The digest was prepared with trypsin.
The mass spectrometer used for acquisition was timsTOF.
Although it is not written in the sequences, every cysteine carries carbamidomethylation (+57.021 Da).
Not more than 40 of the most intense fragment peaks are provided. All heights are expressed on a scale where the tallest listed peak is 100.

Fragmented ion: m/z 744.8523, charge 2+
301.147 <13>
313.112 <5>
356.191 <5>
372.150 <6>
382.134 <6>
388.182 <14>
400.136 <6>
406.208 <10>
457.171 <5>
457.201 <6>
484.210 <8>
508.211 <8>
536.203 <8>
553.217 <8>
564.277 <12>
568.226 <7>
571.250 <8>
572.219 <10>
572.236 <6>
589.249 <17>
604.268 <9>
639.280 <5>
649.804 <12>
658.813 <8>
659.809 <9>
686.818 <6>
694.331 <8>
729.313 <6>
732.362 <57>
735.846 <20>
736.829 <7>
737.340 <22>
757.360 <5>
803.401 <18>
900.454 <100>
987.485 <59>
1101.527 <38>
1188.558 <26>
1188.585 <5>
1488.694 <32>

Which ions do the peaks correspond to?
y4+ at 406.208, y6+ +SA at 564.277, y8+ +PA at 732.362, y9+ +A at 803.401, y10+ +P at 900.454, y11+ +S at 987.485, y12+ +N at 1101.527, y13+ +S at 1188.558, y14++ +Q at 658.813, y15++ +A at 694.331, b3+ +TAQ at 301.147, b4+ +S at 388.182, b6+ +NS at 589.249, y14-H2O++ at 649.804, b5-H2O+ at 484.210, precursor-H2O++ at 735.846, precursor+ at 1488.694

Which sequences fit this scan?
TAQSNSPAPASAMAGK (confidence 0.99)